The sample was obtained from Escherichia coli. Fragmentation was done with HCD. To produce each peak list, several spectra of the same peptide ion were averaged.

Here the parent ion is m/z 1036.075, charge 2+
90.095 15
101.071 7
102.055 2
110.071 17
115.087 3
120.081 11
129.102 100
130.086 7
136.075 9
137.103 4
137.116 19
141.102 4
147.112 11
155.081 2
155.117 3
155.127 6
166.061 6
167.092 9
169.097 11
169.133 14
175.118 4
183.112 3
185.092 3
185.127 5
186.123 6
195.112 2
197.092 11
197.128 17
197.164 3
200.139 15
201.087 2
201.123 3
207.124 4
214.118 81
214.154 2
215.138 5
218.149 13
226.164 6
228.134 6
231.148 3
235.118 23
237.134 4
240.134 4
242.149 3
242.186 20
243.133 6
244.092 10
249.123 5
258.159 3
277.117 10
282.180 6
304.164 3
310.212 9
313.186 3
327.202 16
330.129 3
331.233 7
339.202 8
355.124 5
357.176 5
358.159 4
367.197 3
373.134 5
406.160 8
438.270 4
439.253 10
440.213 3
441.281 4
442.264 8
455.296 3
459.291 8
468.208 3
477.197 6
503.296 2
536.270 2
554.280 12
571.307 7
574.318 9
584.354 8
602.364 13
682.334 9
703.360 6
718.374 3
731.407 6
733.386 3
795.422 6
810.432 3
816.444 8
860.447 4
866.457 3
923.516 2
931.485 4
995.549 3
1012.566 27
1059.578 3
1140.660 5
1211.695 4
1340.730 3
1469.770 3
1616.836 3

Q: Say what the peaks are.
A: 147.11 [y1 +K], 218.15 [y2 +A], 331.23 [y3 +L], 459.29 [y4 +Q], 574.32 [y5 +D], 703.36 [y6 +E], 816.44 [y7 +L], 1012.57 [y9 +PV], 1140.66 [y10 +K], 1211.70 [y11 +A], 1340.73 [y12 +E], 1469.77 [y13 +E], 1616.84 [y14 +F], 214.12 [b2 +VN], 327.20 [b3 +L], 455.30 [b4 +K], 602.36 [b5 +F], 731.41 [b6 +E], 860.45 [b7 +E], 931.49 [b8 +A], 1059.58 [b9 +K], 129.10 [y1-H2O], 130.09 [y1-NH3], 200.14 [y2-H2O], 201.12 [y2-NH3], 441.28 [y4-H2O], 442.26 [y4-NH3], 197.09 [b2-NH3], 438.27 [b4-NH3], 584.35 [b5-H2O], 186.12 [a2], 310.21 [int. PVL], 313.19 [int. QLA], 330.13 [int. EEA], 355.12 [int. EDQ-H2O], 357.18 [int. DQL], 358.16 [int. LED], 373.13 [int. EDQ], 406.16 [int. FEE], 439.25 [int. PVLE], 477.20 [int. FEEA], 503.30 [int. NLKF], 554.28 [int. PVLED], 682.33 [int. PVLEDQ], 101.07 [imm(Q)], 102.06 [imm(E)], 120.08 [imm(F)]

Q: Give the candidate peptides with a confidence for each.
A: VNLKFEEAKPVLEDQLAK
Probability: 99%

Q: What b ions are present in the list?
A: b2, b3, b4, b5, b6, b7, b8 and b9.

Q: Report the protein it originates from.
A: TraT complement resistance protein (traT, P13979), residues 221 to 238.

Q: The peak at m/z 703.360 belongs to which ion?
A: The peak at m/z 703.360 comes from y6, that is, the last 6 residues (EDQLAK), charge 1+.